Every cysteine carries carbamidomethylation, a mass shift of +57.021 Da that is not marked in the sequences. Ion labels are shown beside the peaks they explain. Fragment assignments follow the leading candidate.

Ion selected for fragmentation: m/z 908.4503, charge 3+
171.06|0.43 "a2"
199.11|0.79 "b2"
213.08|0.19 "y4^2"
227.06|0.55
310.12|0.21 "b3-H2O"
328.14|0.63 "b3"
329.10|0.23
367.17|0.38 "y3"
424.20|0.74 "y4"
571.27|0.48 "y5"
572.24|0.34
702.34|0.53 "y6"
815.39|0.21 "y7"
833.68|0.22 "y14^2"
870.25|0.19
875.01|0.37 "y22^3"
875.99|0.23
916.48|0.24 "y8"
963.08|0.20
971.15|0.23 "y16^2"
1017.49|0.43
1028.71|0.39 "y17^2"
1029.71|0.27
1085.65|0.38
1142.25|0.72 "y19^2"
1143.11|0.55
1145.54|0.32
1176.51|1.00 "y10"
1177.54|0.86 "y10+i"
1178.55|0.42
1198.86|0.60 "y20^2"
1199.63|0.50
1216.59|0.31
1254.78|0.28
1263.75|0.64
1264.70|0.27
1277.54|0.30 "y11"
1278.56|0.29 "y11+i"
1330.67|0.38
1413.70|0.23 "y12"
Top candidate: TPELNLDQFHDK(+8)TPYTIMFGPDK(+8)
Match probability: 0.99
Modifications: a heavy SILAC label on K12 and a heavy SILAC label on K23
Elemental formula: C111[13C]12H183N25[15N]4O38S
Monoisotopic mass: 2722.3284 Da
Bond coverage: 16 of 22

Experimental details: The sample originates from Homo sapiens. MS used: Orbitrap Fusion. Fragments were measured at unit resolution, so match them within 0.5 m/z.